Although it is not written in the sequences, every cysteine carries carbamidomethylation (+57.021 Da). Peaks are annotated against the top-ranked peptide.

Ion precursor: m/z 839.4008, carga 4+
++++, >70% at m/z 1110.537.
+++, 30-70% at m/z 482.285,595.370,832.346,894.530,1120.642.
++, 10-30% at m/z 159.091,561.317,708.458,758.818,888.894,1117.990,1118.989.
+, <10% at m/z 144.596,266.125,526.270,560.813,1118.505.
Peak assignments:
y9 1120.64
y7 894.53
y5 595.37
y4 482.29
b14++ 832.35
y6 708.46
b13++ 758.82
b15++ 888.89
imm(W) 159.09
b20++ 1117.99
y9++ M+1 561.32
y9++ 560.81
b2 266.13
Plausible peptides:
#1 HQCSYLVGSHM(+15.99)AEFLQTGGDPEWLLGLHR [90%]
Chemical formula: C148H220N42O44S2
Error: +0.9 ppm
Matched intensity: 67%
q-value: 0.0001
Precursor neutral mass: 3353.574 Da

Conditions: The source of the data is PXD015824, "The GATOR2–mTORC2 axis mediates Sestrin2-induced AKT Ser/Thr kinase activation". Species: Homo sapiens. Experimental condition: strain: HepG2; material: cell lysate; extract: anti-Flag pull-down; time: 24 h after adenovirus. The protease here was trypsin. MS/MS on Orbitrap Fusion, fragmentation by HCD.